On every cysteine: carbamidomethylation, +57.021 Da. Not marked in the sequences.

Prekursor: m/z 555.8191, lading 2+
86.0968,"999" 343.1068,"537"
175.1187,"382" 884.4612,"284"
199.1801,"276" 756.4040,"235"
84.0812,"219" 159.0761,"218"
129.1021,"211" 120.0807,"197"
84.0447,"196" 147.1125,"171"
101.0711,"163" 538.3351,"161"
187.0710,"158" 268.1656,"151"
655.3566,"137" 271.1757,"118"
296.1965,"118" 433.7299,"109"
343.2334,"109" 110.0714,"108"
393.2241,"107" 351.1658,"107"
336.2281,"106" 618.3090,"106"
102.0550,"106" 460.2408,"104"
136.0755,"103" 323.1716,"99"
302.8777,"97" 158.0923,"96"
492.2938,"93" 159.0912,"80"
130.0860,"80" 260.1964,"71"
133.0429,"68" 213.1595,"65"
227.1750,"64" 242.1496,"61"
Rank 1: ILQTYVAFR
Confidence: 99%
Close rivals: none
Calculated monoisotopic mass: 1109.6233 Da
Precursor mass error: +0.3 ppm
Source protein: Coiled-coil domain-containing protein 141 (Ccdc141, E9Q8Q6)
Protein positions: 560-568
Species: Mus musculus
Order not shown by the fragments: A7-F8
Interpreted peaks: 175.12 = y1, 393.22 = y3, 492.29 = y4, 655.36 = y5, 756.40 = y6, 884.46 = y7, 227.18 = b2, 158.09 = y1-NH3, 433.73 = y7-H2O++, 199.18 = a2, 242.15 = internal-LQ, 84.04 = imm. Q-NH3, 86.10 = imm. L/I, 101.07 = imm. Q, 120.08 = imm. F, 136.08 = imm. Y

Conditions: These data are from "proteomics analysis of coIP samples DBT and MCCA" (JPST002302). The sample under study is from Mus musculus. Experimental condition: treatment: IgG control pull-down. Proteins were proteolysed with trypsin. Acquisition: HCD on Q Exactive.